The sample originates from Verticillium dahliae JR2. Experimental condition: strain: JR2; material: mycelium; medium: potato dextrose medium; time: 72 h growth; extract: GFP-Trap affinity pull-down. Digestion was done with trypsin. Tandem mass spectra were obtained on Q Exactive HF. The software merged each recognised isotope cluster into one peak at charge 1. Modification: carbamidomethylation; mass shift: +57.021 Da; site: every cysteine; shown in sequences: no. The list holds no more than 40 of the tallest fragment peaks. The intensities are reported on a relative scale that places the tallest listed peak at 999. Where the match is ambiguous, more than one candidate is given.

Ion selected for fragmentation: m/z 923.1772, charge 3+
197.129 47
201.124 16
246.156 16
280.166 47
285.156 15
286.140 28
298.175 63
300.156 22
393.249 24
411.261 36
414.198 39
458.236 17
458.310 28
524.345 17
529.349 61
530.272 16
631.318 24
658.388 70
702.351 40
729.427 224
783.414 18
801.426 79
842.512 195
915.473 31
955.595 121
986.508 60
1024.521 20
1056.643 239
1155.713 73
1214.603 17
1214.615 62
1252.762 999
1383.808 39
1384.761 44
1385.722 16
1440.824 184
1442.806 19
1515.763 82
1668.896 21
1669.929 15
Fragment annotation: PV internal at 197.13; VT internal at 201.12; y2 at 246.16; PVT-H2O internal at 280.17; AVN internal at 285.16; DLG internal at 286.14; PVT internal at 298.18; ALD internal at 300.16; PVTL internal at 411.26; NALD internal at 414.20; b9^2+ at 458.24; y4 at 458.31; PVTLI internal at 524.35; y5 at 529.35; b5 at 530.27; b6 at 631.32; y6 at 658.39; b7 at 702.35; y7 at 729.43; b8-H2O at 783.41; b8 at 801.43; y8 at 842.51; b9 at 915.47; y9 at 955.60; b10 at 986.51; y10 at 1056.64; y11 at 1155.71; b12 at 1214.62; y12 at 1252.76; y13 at 1383.81; y14 at 1440.82; b15 at 1515.76
Assignment: GTGKWTAVNALDLGMPVTLIAEAVLAR - 99%
PTMs: none | Elemental formula: C124H207N33O36S | Monoisotopic mass: 2766.5102 Da | Neutral mass: 2766.510 Da | Order not shown by the fragments: G1-W5, L11-D12, V24-L25, A26-R27